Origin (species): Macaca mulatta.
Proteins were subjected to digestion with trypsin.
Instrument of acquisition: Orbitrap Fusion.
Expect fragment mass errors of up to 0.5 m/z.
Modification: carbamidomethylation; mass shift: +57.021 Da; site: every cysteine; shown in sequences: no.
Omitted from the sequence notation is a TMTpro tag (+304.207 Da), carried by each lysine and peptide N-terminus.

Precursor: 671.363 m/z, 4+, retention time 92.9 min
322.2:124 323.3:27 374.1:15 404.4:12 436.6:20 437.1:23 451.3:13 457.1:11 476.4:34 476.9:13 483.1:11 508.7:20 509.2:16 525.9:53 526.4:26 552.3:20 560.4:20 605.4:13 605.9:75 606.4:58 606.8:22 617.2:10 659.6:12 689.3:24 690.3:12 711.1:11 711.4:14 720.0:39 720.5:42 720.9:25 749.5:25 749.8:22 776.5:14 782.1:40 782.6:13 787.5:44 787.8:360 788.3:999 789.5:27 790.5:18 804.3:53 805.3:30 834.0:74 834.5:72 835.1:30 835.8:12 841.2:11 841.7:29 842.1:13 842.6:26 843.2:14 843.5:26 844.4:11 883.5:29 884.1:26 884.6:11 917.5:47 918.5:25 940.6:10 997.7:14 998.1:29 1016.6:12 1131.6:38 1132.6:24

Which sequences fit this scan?
KTIVCPMIDVIDHDDFR (99%)

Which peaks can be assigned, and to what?
322.2 y2; 437.1 y3; 476.4 b3^2+; 508.7 y8^2+; 525.9 b4^2+; 605.9 b5^2+; 689.3 y5; 690.3 y5 iso1; 720.0 b7^2+; 787.8 b15^3+; 804.3 y6; 805.3 y6 iso1; 834.0 b9^2+; 883.5 b10^2+; 917.5 y7; 918.5 y7 iso1; 1131.6 y9; 1132.6 y9 iso1

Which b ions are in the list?
b3, b4, b5, b7, b9, b10 and b15.

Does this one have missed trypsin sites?
1, on the C-terminal side of K1.